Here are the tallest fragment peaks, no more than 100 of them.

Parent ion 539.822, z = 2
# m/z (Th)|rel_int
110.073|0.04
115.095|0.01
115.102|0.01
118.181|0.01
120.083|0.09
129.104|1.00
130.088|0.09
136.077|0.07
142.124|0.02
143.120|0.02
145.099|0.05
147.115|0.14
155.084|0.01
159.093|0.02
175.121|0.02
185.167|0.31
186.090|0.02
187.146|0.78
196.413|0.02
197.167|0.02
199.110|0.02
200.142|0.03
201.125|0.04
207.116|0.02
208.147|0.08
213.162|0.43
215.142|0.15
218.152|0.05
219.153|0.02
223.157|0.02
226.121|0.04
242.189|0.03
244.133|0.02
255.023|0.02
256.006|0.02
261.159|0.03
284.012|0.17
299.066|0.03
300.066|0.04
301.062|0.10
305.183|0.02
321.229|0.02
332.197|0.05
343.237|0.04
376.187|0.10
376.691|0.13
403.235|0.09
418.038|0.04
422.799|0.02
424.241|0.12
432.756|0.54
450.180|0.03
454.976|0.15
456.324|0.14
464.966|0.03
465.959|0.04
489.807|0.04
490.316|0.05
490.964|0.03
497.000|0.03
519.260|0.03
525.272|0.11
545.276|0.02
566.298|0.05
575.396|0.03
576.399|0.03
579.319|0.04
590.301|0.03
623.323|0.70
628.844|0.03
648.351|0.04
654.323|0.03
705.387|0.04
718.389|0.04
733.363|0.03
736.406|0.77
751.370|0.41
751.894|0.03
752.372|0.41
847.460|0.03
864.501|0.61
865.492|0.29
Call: TIKLGYANAK
P(correct): 0.99
Monoisotopic mass: 1077.6182 Da
Share of listed intensity explained: 57%
Bond coverage: 8 of 9
Peak assignments: 147.12 (y1); 218.15 (y2); 332.20 (y3); 403.24 (y4); 566.30 (y5); 623.32 (y6); 736.41 (y7); 864.50 (y8); 432.76 (y8^2); 215.14 (b2); 343.24 (b3); 456.32 (b4); 129.10 (y1-H2O); 130.09 (y1-NH3); 200.14 (y2-H2O); 201.13 (y2-NH3); 424.24 (y8-NH3^2); 187.15 (a2); 186.09 (internal AN); 242.19 (internal IK); 136.08 (immonium Y)

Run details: This one is from Homo sapiens. Note that fragmentation was by HCD.